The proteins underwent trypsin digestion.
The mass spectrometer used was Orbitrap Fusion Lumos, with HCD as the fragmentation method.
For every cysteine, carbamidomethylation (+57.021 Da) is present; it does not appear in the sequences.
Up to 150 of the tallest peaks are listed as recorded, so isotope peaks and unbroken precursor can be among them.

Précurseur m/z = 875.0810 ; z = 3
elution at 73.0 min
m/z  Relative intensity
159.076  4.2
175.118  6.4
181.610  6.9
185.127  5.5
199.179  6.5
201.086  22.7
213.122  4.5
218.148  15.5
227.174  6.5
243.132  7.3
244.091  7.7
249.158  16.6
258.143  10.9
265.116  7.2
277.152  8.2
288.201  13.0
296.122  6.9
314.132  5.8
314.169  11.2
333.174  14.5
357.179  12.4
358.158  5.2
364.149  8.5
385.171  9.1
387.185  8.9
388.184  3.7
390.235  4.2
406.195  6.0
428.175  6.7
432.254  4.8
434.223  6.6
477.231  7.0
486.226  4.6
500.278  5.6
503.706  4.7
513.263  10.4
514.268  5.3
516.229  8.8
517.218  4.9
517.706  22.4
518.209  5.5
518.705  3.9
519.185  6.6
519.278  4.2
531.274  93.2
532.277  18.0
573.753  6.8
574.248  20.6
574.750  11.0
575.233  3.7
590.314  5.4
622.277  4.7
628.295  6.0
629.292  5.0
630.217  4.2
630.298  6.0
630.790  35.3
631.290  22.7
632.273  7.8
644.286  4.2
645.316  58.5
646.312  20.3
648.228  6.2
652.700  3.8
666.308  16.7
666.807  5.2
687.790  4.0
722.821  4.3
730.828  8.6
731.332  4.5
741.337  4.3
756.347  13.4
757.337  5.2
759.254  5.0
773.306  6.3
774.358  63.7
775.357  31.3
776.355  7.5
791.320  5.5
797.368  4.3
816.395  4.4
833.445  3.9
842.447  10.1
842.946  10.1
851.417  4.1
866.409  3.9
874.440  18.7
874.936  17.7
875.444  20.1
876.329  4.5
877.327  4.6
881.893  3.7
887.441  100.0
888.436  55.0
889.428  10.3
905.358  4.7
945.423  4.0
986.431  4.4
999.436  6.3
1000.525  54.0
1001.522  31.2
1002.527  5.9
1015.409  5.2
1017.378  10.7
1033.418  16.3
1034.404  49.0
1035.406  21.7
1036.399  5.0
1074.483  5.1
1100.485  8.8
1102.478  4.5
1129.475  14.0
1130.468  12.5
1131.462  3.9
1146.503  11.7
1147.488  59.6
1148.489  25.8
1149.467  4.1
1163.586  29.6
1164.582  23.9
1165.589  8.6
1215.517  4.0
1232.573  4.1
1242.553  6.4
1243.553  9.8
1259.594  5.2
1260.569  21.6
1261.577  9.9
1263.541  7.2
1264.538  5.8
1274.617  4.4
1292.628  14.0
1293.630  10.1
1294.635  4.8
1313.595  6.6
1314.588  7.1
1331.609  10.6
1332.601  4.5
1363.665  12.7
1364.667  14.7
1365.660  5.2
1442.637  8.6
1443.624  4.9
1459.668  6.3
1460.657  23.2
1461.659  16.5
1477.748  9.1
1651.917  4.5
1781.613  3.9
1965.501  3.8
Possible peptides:
1. SAVEQ(deam)QM(ox)NELLAEYLLENPTDAK (85%)
2. SAVEQQ(deam)M(ox)NELLAEYLLENPTDAK (10%)
These differ only in where the modification sits.
Modified residues: deamidation on Q5 and oxidation on M7 | Monoisotopic mass: 2622.2371 Da | Precursor error: -6.1 ppm | Explained intensity: 66% | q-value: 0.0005 | Precursor neutral mass: 2622.221 Da | Stretches of unproven order: S1-A2, A22-K23
Fragment matches, assuming the first:
159.076	b2
185.127	internal LA
199.179	internal LL-28
201.086	internal AE
218.148	y2
227.174	internal LL
243.132	internal EL
244.091	internal NE
249.158	internal YL-28
258.143	b3
277.152	internal YL
296.122	internal PTD-18
314.132	internal PTD
314.169	internal LAE
333.174	y3
358.158	internal VEQ(deam)
364.149	internal AEY
385.171	internal PTDA
387.185	b4
388.184	internal EYL-18
390.235	internal YLL
406.195	internal EYL
428.175	internal NPTD
434.223	y4
477.231	internal LAEY
513.263	y5-18
514.268	y5-18 M+1
516.229	b5
519.185	internal Q(deam)QM(ox)N
519.278	internal EYLL
531.274	y5
532.277	y5 M+1
628.295	y6-17
629.292	y6-17 M+1
644.286	b6
645.316	y6
756.347	y7-18
757.337	y7-17
773.306	b7-18
774.358	y7
775.357	y7 M+1
776.355	y7 M+2
791.320	b7
887.441	y8
905.358	b8
1000.525	y9
1001.522	y9 M+1
1002.527	y9 M+2
1017.378	b9-17
1034.404	b9
1035.406	b9 M+1
1129.475	b10-18
1147.488	b10
1148.489	b10 M+1
1163.586	y10
1164.582	y10 M+1
1165.589	y10 M+2
1232.573	a11
1242.553	b11-18
1243.553	b11-17
1259.594	y22-18(2+)
1260.569	b11
1261.577	b11 M+1
1274.617	y11-18
1292.628	y11
1293.630	y11 M+1
1294.635	y11 M+2
1313.595	b12-18
1314.588	b12-17
1331.609	b12
1332.601	b12 M+1
1363.665	y12
1364.667	y12 M+1
1365.660	y12 M+2
1442.637	b13-18
1460.657	b13
1461.659	b13 M+1